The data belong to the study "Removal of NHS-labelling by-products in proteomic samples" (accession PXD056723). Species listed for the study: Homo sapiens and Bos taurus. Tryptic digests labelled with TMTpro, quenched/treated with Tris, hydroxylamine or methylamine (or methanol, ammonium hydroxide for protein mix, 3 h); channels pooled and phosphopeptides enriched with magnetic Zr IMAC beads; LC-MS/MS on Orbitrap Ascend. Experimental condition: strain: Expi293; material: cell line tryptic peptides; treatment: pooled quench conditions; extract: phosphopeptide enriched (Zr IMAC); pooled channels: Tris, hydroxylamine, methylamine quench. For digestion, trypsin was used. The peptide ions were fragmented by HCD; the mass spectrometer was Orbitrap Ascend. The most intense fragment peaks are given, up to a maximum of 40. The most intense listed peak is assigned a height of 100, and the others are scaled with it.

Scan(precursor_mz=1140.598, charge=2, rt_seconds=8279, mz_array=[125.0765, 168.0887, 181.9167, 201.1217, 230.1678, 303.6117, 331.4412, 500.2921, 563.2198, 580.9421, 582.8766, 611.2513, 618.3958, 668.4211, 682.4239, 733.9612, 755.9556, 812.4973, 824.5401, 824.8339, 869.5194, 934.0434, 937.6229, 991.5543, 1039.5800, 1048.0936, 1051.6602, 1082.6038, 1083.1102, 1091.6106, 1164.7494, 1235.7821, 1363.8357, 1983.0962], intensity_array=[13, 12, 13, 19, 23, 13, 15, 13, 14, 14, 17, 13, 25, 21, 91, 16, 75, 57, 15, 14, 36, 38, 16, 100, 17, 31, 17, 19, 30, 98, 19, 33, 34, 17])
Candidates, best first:
1. (tmtpro)-SK(tmtpro)LNLAQFLNEDLS(ph) (prob. 99%)
Elemental formula: C86[13C]14H165N20[15N]4O33P
Theoretical neutral mass: 2279.2060 Da
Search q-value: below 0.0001
Source protein: Condensin complex subunit 3 (NCAPG, Q9BPX3)
Protein's organism: Homo sapiens
Measured neutral mass: 2279.181 Da
Annotated peaks:
- y2-H3PO4, 201.1217
- b7++, 682.4239
- b8++, 755.9556
- b9++, 812.4973
- b2, 824.5401
- b10++, 869.5194
- b11++, 934.0434
- b3, 937.6229
- b12++, 991.5543
- b13-NH3++, 1039.5800
- b13++, 1048.0936
- b4, 1051.6602
- precursor-H3PO4++, 1091.6106
- b5, 1164.7494
- b6, 1235.7821
- b7, 1363.8357